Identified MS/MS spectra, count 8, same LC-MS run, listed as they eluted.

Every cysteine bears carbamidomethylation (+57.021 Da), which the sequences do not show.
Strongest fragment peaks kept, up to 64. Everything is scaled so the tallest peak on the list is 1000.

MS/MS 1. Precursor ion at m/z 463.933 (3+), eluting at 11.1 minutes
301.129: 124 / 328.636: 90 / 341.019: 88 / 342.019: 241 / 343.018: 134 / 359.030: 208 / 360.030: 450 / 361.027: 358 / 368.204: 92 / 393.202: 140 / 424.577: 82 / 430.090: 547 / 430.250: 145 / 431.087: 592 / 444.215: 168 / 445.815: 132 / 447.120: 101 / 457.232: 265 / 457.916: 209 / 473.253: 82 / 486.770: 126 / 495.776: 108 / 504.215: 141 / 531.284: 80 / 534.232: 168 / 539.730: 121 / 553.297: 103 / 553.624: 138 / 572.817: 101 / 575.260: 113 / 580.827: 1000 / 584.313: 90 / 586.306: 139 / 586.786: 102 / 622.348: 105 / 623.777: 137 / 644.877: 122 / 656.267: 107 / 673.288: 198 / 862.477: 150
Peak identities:
y7: 862.477
y8 2+: 495.776
y10 2+: 580.827
y11 2+: 644.877
b10 2+: 572.817
b11 2+: 622.348
y8-H2O 2+: 486.770
Interpretation: TKGIQAERPYVK
Reliability: 0.99
Also possible: none found
Molecular formula: C62H104N18O18
Protein's organism: Myxococcus xanthus
Residues the ladder does not order: G3-I4, A6-Y10

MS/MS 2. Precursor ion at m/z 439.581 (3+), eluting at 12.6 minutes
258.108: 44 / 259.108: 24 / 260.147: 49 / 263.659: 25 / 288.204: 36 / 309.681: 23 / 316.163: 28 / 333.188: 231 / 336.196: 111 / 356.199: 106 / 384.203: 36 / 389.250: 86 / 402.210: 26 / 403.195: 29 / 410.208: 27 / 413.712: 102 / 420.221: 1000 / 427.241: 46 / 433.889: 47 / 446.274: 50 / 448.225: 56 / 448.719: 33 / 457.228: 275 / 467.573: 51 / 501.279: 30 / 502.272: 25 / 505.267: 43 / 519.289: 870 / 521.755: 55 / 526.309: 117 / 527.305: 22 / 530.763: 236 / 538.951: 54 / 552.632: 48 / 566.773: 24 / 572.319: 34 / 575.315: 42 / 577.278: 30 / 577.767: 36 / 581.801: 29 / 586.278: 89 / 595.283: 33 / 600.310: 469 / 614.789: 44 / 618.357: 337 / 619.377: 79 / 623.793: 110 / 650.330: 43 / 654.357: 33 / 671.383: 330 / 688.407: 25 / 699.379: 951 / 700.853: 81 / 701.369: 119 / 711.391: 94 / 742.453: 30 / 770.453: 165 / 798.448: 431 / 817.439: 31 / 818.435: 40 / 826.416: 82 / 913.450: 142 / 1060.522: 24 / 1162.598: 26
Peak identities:
y3: 333.188
y4: 420.221
y5: 519.289
y5 2+: 260.147
y6: 618.357
y6 2+: 309.681
b6: 600.310
b7: 699.379
b8: 798.448
y3-NH3: 316.163
y4-H2O: 402.210
y4-NH3: 403.195
y5-H2O: 501.279
a6: 572.319
a7: 671.383
a8: 770.453
Interpretation: LRGESGVVVSTGR
Reliability: 0.90
Also possible: none found
Molecular formula: C54H97N19O19
Protein's organism: Myxococcus xanthus
Residues the ladder does not order: L1-G6, T11-R13
Probably mixed in: AGEFSDGQHTLR, 3+, precursor 439.88. Ions: b3 258.108, y2 288.204, y3 389.250, y4 526.309, y6 711.391, y7 826.416, y8 913.450, y9 1060.522

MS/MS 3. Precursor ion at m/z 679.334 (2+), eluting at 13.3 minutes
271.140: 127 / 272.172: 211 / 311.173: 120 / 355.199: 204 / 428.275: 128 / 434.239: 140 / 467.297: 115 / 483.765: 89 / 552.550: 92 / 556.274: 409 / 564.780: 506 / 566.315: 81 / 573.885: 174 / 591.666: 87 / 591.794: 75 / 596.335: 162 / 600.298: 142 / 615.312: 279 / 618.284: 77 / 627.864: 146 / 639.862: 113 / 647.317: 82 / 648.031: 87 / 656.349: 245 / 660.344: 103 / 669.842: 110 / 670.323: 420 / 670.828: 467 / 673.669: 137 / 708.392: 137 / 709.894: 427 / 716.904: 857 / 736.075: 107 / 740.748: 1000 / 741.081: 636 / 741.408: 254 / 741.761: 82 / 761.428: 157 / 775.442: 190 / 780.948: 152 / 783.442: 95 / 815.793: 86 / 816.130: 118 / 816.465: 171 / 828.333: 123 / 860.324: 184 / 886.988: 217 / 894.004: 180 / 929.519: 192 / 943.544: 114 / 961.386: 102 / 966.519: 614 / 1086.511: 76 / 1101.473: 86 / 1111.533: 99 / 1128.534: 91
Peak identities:
y2: 272.172
y3: 428.275
y9: 1128.534
y9 2+: 564.780
y10 2+: 600.298
b10: 1086.511
y9-NH3: 1111.533
y9-NH3 2+: 556.274
y10-NH3 2+: 591.794
precursor-H2O 2+: 670.323
precursor-NH3 2+: 670.828
Interpretation: ASAPSWSNERPR
Reliability: 0.90
Also possible: none found
Molecular formula: C57H88N20O19
Protein's organism: Myxococcus xanthus
Residues the ladder does not order: A1-S2, P4-E9, P11-R12

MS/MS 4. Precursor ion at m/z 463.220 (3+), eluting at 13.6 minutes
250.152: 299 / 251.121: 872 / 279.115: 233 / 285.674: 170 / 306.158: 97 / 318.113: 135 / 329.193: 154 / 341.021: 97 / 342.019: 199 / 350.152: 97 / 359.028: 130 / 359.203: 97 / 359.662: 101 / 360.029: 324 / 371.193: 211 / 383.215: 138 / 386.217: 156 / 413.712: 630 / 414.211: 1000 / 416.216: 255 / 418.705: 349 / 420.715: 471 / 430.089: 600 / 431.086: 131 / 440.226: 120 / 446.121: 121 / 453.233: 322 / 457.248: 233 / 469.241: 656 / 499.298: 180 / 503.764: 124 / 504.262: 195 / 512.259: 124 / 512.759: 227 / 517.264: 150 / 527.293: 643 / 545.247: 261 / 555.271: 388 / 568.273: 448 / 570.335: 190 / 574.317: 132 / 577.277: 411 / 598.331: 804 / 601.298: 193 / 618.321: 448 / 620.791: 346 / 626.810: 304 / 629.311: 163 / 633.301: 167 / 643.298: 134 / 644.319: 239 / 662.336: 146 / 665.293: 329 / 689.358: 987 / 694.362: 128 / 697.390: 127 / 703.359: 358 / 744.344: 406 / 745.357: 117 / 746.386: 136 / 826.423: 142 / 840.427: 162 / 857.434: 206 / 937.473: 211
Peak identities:
y6: 618.321
y7: 689.358
y8: 826.423
y8 2+: 413.712
y11 2+: 555.271
y12 2+: 620.791
b2: 279.115
b3: 350.152
y6-NH3: 601.298
y9-H2O 2+: 453.233
a2: 251.121
PHA internal: 306.158
MAD internal: 318.113
ATTP internal: 371.193
Interpretation: FMADPHATTPGSR
Reliability: 0.99
Also possible: none found
Molecular formula: C59H90N18O19S
Protein's organism: Myxococcus xanthus
Residues the ladder does not order: D4-P5, T8-R13
Probably mixed in: ARGELAVESPHEVEQAK, 4+, precursor 463.24. Ions: b4 414.211, b5 527.293, y5 574.317, b6 598.331, y6 703.359, y7 840.427, y8 937.473

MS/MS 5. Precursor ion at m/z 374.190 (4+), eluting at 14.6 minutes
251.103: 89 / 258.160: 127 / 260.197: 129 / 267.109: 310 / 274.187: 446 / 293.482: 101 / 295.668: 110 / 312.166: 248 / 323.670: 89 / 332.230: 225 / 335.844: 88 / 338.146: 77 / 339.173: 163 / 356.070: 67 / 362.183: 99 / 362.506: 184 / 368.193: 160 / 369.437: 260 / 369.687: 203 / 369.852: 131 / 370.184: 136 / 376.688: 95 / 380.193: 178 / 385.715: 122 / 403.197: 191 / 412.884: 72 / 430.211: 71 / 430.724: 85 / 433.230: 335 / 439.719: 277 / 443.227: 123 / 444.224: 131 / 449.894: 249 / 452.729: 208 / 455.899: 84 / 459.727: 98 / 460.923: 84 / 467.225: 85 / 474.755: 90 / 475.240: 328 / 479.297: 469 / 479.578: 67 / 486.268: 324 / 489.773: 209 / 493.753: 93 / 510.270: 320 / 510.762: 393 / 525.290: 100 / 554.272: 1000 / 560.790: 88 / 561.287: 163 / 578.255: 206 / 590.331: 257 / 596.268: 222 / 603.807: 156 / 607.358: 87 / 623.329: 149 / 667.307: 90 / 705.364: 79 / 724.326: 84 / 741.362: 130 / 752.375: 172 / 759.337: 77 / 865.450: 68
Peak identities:
y3: 332.230
y4: 479.297
y5: 607.358
y6 2+: 385.715
y7 2+: 443.227
y8 2+: 493.753
y10 3+: 412.884
y11 3+: 455.899
y12 3+: 479.578
b7: 724.326
y5-NH3: 590.331
y5-NH3 2+: 295.668
precursor-H2O 4+: 369.687
Interpretation: GAEHITDYQFGKK
Reliability: 0.99
Also possible: none found
Molecular formula: C67H100N18O21
Protein's organism: Myxococcus xanthus
Residues the ladder does not order: H4-I5, G11-K13
Probably mixed in: AAIIEHPDVR, 3+, precursor 374.21. Ions: y2 274.187, y4 486.268, y5 623.329, y6 752.375, y7 865.450

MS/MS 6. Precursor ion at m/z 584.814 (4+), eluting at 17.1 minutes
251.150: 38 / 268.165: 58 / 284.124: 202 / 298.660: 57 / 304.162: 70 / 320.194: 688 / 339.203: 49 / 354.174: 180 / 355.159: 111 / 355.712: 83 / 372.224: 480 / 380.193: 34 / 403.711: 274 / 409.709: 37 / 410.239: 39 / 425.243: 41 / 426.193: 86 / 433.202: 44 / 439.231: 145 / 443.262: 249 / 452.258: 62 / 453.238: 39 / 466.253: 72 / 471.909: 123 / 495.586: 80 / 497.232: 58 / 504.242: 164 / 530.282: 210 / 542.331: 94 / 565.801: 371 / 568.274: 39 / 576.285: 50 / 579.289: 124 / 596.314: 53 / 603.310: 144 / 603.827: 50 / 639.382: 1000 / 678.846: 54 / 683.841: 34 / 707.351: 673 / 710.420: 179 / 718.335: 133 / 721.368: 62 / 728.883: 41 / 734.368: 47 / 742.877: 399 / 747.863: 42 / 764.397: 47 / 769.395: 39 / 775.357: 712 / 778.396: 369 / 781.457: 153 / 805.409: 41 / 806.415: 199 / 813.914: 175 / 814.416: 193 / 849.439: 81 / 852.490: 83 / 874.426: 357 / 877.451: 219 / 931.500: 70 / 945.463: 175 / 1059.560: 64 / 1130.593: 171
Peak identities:
y4: 372.224
y5: 443.262
y6: 542.331
y7: 639.382
y7 2+: 320.194
y8: 710.420
y8 2+: 355.712
y9: 781.457
y10: 852.490
y14 2+: 603.827
b7: 721.368
b8 2+: 409.709
b9: 931.500
b9 2+: 466.253
b10: 1059.560
b10 2+: 530.282
b11: 1130.593
b11 2+: 565.801
b13 2+: 678.846
b14 3+: 471.909
b15 2+: 742.877
b15 3+: 495.586
b16 2+: 778.396
b17 2+: 813.914
b18 2+: 849.439
b15-NH3 2+: 734.368
b16-H2O 2+: 769.395
b17-NH3 2+: 805.409
APV internal: 268.165
PEG internal: 284.124
PIQ internal: 339.203
APEG internal: 355.159
PIQA internal: 410.239
PEGAAA internal: 497.232
b17 2+ 13C: 814.416
Interpretation: KEPHAASPIQAPEGAAAAPVAPAGK
Reliability: 0.99
Also possible: none found
Molecular formula: C103H166N30O32
Protein's organism: Myxococcus xanthus
Residues the ladder does not order: K1-S7, P12-E13, P22-K25
Probably mixed in: LHEAGAQVAVGDVAEER, 3+, precursor 584.29. Ions: b2 251.150, y2 304.162, b3 380.193, y3 433.202, y4 504.242, b6 579.289, y5 603.310, b7 707.351, y6 718.335, y7 775.357, b8 806.415, y8 874.426, b9 877.451, y9 945.463

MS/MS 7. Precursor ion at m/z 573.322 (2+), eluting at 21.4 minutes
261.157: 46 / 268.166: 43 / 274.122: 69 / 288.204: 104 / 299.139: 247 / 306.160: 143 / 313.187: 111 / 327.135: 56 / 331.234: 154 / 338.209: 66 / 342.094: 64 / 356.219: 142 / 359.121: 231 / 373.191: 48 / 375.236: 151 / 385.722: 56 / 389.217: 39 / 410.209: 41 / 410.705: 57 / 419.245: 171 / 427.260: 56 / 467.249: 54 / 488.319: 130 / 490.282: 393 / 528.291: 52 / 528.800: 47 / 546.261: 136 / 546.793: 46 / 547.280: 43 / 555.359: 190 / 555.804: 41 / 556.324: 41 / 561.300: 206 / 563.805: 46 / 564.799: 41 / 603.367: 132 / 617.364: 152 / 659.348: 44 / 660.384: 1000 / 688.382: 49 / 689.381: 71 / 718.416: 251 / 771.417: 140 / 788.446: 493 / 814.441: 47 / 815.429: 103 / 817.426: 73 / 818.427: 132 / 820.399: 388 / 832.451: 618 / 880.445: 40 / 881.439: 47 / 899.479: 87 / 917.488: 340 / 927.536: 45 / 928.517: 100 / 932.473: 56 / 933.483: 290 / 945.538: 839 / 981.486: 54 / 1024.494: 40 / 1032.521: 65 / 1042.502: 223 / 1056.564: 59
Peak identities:
y2: 288.204
y3: 375.236
y4: 488.319
y5: 617.364
y6: 718.416
y7: 832.451
y8: 945.538
b3: 313.187
y7-H2O: 814.441
y7-NH3: 815.429
y8-H2O: 927.536
y8-NH3: 928.517
y9-NH3: 1056.564
y9-H2O 2+: 528.291
b4-NH3: 410.209
Interpretation: AQLNTEISLR with an M+1 precursor
Reliability: 0.90
Also possible: none found
Molecular formula: C48H85N15O17
Residues the ladder does not order: A1-Q2, L9-R10

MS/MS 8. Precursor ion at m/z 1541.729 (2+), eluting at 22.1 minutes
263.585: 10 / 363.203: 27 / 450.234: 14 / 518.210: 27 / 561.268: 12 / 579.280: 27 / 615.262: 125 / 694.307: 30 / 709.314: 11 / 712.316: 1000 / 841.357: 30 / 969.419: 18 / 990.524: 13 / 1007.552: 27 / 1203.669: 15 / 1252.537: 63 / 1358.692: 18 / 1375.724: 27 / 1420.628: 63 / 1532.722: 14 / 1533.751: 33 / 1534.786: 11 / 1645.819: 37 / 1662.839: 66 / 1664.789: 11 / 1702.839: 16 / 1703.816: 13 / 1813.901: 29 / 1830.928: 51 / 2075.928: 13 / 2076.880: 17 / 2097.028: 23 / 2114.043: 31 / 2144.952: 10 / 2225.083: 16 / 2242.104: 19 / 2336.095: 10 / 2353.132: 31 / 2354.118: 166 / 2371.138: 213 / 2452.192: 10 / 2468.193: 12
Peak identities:
y5: 518.210
y6: 615.262
y7: 712.316
y8: 841.357
y10: 969.419
y13: 1252.537
y15: 1420.628
y22: 2075.928
b10: 1007.552
b12: 1203.669
b14: 1375.724
b17: 1662.839
b19: 1830.928
b22: 2114.043
b24: 2242.104
b25: 2371.138
b26: 2468.193
y7-H2O: 694.307
b10-NH3: 990.524
b14-NH3: 1358.692
b17-NH3: 1645.819
b19-NH3: 1813.901
b22-NH3: 2097.028
b24-NH3: 2225.083
b25-H2O: 2353.132
b25-NH3: 2354.118
precursor-H2O 2+: 1532.722
PPPA internal: 363.203
PPPAS internal: 450.234
PPPASE internal: 579.280
Interpretation: QVTGPADKPLPVGDSAEPAPADGAEPPPASED
Reliability: 0.90
Also possible: none found
Molecular formula: C132H204N34O51
Protein's organism: Myxococcus xanthus
Residues the ladder does not order: Q1-L10, P11-V12, G13-D14, S15-E17, P18-A19, P20-D22, G23-A24, P28-D32

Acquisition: Species of origin: Myxococcus xanthus DK 1622. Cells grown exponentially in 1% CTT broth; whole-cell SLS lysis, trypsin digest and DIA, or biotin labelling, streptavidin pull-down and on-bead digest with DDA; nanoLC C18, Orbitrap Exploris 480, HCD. Experimental condition: strain: DK1622 background; material: cells. The protein sample was treated with trypsin for digestion. Tandem mass spectra were obtained on Orbitrap Exploris 480 by means of HCD fragmentation.